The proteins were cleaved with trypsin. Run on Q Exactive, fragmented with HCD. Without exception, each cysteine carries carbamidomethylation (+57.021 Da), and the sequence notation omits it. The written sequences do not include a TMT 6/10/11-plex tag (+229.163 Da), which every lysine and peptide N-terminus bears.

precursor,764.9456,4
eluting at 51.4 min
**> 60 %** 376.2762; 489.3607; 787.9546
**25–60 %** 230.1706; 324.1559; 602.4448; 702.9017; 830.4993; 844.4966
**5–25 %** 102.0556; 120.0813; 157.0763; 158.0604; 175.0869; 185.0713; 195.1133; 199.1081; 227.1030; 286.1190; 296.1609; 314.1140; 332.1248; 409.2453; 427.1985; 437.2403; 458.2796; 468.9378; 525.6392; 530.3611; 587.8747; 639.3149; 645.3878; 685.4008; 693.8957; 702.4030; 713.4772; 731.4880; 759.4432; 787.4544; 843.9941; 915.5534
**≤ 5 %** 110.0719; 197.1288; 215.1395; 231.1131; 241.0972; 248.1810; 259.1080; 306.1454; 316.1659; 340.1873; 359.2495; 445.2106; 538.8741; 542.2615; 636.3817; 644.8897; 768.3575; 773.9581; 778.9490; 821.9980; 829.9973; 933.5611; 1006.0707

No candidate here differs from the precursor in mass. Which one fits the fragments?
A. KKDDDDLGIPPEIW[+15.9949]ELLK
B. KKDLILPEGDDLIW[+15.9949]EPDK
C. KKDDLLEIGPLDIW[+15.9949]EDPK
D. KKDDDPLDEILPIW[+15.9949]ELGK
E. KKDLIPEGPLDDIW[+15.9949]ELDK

A, namely KKDDDDLGIPPEIW[+15.9949]ELLK.

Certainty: fairly high, 90%
What each peak is: 102.0556 imm(E), 195.1133 PP internal, 199.1081 PE-CO internal, 227.1030 PE internal, 230.1706 whole tag, 306.1454 PPE-H2O internal, 314.1140 W[+15.9949]E-H2O internal, 316.1659 IW[+15.9949] internal, 324.1559 PPE internal, 332.1248 W[+15.9949]E internal, 340.1873 PEI internal, 359.2495 y1-NH3, 376.2762 y1, 427.1985 EIW[+15.9949]-H2O internal, 437.2403 IPPE internal, 445.2106 EIW[+15.9949] internal, 458.2796 y5-H2O 2+, 468.9378 b6 3+, 489.3607 y2, 525.6392 b8 3+, 530.3611 b3 2+, 542.2615 PEIW[+15.9949] internal, 587.8747 b4 2+, 602.4448 y3, 636.3817 b5-H2O 2+, 639.3149 PPEIW[+15.9949] internal, 645.3878 b5 2+, 685.4008 y9 2+, 693.8957 b6-H2O 2+, 702.9017 b6 2+, 713.4772 y4-H2O, 731.4880 y4, 759.4432 b7 2+, 768.3575 PPEIW[+15.9949]E internal, 778.9490 b8-H2O 2+, 787.9546 b8 2+, 844.4966 b9 2+, 915.5534 y5-H2O, 933.5611 y5, 1006.0707 b12 2+